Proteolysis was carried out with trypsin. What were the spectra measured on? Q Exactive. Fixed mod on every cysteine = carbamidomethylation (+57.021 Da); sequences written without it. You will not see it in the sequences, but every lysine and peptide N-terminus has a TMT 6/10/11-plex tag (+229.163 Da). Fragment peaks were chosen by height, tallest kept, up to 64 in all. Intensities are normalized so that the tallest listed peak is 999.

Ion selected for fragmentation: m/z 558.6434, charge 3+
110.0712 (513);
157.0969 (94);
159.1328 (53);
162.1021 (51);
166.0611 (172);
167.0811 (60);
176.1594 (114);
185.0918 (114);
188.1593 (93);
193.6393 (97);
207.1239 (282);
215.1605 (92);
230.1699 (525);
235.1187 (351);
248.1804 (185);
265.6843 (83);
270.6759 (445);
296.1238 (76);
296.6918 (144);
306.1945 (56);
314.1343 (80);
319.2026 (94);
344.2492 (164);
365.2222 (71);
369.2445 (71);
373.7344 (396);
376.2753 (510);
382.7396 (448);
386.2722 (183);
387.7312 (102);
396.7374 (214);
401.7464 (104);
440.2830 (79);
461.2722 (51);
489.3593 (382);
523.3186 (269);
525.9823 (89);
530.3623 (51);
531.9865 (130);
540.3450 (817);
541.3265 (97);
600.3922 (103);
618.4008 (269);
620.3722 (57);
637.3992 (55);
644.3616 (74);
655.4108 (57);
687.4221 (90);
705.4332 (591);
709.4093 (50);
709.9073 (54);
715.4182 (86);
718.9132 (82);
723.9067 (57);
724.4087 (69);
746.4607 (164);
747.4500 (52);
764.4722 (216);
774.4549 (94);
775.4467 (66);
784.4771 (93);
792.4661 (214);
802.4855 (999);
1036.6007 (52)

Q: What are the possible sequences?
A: RAT(ph)PHPSELK
Estimated probability: 0.99

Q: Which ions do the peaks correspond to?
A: 376.2753 is y1 | 489.3593 is y2 | 618.4008 is y3 | 705.4332 is y4 | 802.4855 is y5 | 401.7464 is y5++ | 1036.6007 is y7 | 386.2722 is b1 | 193.6393 is b1++ | 600.3922 is y3-H2O | 687.4221 is y4-H2O | 784.4771 is y5-H2O | 461.2722 is y6-H2O++ | 440.2830 is b2-NH3 | 540.3450 is b3-H3PO4 | 270.6759 is b3-H3PO4++ | 637.3992 is b4-H3PO4 | 319.2026 is b4-H3PO4++ | 774.4549 is b5-H3PO4 | 387.7312 is b5-H3PO4++ | 525.9823 is parent-H3PO4+++ | 157.0969 is PS-CO internal | 167.0811 is PS-H2O internal | 185.0918 is PS internal | 207.1239 is PH-CO internal | 235.1187 is PH internal | 296.1238 is PSE-H2O internal | 314.1343 is PSE internal | 110.0712 is H immonium | 230.1699 is whole tag

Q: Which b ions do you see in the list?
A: b1.